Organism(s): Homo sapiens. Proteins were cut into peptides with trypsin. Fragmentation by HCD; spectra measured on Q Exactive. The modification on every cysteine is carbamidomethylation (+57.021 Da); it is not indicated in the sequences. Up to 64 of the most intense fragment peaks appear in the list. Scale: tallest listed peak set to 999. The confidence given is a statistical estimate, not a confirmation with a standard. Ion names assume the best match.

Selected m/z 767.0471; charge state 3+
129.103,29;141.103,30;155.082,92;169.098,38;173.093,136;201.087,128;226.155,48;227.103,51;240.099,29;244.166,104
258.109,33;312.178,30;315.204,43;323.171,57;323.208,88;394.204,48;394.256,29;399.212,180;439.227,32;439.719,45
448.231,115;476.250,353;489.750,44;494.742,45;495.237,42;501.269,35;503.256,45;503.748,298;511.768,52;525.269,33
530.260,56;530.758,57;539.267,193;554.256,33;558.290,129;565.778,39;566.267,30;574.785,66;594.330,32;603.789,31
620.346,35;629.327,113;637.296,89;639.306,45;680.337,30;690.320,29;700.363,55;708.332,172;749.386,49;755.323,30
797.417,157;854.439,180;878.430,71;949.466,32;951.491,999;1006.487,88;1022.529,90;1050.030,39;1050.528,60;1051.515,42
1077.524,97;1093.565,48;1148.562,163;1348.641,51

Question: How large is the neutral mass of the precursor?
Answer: It comes to 2298.119 Da, via (m/z − 1.00728) × 3.

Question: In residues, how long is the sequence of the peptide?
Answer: A total of 24 residues.

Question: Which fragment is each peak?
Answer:
951.491 y(11)
476.250 y(11)++
539.267 b(10)++
399.212 y(9)++
854.439 y(10)
797.417 y(9)
173.093 a(2)
558.290 y(6)
201.087 b(2)
629.327 y(7)
244.166 y(2)
1077.524 b(10)
155.082 int. PG
1022.529 y(12)
323.208 int. PPK
1050.528 y(22)++ 13C
530.758 b(10)-H2O++ 13C
323.171 int. APGP
530.260 b(10)-H2O++
700.363 y(8)
511.768 y(12)++
227.103 int. EP
1348.641 b(13)
1093.565 y(13)
226.155 y(2)-H2O
503.256 y(12)-NH3++
639.306 b(12)++
315.204 y(3)
1050.030 y(22)++
169.098 int. AP
501.269 y(5)
620.346 int. PPKAPE
258.109 int. EQ
594.330 b(6)
603.789 b(11)++
141.103 int. AP-CO
240.099 int. EQ-H2O
129.103 y(1)-H2O

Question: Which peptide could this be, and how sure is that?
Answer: AEPPKAPEQEQ[+0.9840]AAPGPAAGGEAPK
Estimated confidence: 85%
Could also be: AEPPKAPEQ[+0.9840]EQAAPGPAAGGEAPK, probability 10%
Too few site-determining ions to place the modification firmly.

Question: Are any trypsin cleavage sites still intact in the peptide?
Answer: 1, namely after K5.